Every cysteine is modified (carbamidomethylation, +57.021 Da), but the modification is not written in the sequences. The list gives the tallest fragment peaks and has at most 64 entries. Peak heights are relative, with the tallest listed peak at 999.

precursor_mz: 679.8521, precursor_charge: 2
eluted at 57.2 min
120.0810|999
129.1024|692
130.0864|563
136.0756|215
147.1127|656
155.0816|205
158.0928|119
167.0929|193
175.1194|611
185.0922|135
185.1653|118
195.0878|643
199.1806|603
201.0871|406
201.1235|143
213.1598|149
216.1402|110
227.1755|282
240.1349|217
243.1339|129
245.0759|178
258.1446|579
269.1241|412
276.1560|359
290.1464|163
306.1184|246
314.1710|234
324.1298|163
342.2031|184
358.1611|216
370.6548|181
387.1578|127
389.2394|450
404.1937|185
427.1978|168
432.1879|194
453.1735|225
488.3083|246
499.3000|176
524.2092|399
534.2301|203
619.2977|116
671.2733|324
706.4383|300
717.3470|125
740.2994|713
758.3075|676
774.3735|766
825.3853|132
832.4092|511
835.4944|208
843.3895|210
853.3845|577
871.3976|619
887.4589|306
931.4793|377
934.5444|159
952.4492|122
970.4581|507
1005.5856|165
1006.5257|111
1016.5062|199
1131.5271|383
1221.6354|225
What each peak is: y1 +K at 147.11, y2 +E at 276.16, y3 +L at 389.24, y4 +V at 488.31, y7 +FSI at 835.49, y11 at 1221.64, b2 +HG at 195.09, b3 +E at 324.13, b4 +E at 453.17, b5 +A at 524.21, b6 +F at 671.27, b7 +S at 758.31, b8 +I at 871.40, b9 +V at 970.46, y1-H2O at 129.10, y1-NH3 at 130.09, y2-H2O at 258.14, b3-H2O at 306.12, b7-H2O at 740.30, b7-H2O++ at 370.65, b8-H2O at 853.38, b8-H2O++ at 427.20, b9-H2O at 952.45, a2 at 167.09, internal IV-CO at 185.17, internal EA at 201.09, internal SI at 201.12, internal IV at 213.16, internal LE at 243.13, internal VLE at 342.20, Imm-F at 120.08
Rank 1: HGEEAFSIVLEK (99%)
Modified residues: none; Elemental formula: C61H95N15O20; Calculated mass: 1357.6878 Da; Precursor error: +1.4 ppm; Share of listed intensity explained: 58%; Cleavages seen: 11 of 11; Neutral mass: 1357.690 Da; Order taken from the database: none

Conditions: Species sampled: Mus musculus. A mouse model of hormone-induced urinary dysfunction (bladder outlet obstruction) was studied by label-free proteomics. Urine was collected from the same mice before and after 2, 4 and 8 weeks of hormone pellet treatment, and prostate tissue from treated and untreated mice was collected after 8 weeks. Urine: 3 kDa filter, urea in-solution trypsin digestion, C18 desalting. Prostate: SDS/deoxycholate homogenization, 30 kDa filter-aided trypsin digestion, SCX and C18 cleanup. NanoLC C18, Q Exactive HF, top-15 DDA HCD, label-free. Sample details: material: prostate; treatment: untreated; time: 8 weeks. The protease here was trypsin. Precursor fragmentation: HCD.